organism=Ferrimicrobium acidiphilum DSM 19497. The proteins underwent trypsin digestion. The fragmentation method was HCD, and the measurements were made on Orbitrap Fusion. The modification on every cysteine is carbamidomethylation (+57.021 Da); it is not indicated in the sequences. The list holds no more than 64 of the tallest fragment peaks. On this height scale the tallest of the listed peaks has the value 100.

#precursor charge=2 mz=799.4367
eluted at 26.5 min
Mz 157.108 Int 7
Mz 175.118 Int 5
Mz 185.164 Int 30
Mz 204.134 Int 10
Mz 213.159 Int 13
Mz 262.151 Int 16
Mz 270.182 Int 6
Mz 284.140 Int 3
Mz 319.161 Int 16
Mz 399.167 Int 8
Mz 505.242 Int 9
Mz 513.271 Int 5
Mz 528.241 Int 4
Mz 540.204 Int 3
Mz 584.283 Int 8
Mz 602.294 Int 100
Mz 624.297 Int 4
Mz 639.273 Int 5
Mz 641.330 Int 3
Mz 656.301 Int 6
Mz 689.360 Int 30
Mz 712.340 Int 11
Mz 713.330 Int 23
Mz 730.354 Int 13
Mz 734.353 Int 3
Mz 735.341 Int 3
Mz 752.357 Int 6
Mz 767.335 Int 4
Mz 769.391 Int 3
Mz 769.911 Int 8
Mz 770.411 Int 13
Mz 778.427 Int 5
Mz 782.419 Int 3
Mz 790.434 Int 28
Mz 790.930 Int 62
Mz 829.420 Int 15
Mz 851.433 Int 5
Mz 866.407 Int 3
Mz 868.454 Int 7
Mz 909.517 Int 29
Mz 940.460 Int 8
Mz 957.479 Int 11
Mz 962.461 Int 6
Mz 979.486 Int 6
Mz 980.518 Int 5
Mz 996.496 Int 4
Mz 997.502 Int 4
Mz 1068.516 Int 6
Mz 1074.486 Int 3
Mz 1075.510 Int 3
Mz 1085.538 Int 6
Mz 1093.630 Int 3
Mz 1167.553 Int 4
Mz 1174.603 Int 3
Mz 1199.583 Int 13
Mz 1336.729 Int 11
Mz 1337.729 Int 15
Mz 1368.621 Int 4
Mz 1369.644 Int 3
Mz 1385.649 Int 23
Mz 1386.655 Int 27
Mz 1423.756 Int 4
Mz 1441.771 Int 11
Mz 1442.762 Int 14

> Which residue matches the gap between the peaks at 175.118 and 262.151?
The residue matching the gap of 87.033 is serine (S), residue mass 87.032.

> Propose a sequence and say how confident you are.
{"RPAVVISADALNESR": 0.99}

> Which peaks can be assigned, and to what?
175.12 y_1, 262.15 y_2, 505.24 y_4, 689.36 y_6, 962.46 y_9, 1174.60 y_11, 1441.77 y_14, 909.52 b_9, 1093.63 b_11, 1336.73 b_13, 1423.76 b_14, 157.11 y_1-H2O, 790.43 precursor-H2O^2+, 790.93 precursor-NH3^2+, 1337.73 b_13 13C, 1442.76 y_14 13C
Probable second peptide in the scan: IVGENQQVQPWDGK, 2+, precursor 799.40. Ions: 204.13 y_2, 213.16 b_2, 270.18 b_3, 319.16 y_3, 513.27 b_5, 602.29 y_5, 641.33 b_6, 730.35 y_6, 829.42 y_7, 868.45 b_8, 957.48 y_8, 1085.54 y_9, 1199.58 y_10, 1385.65 y_12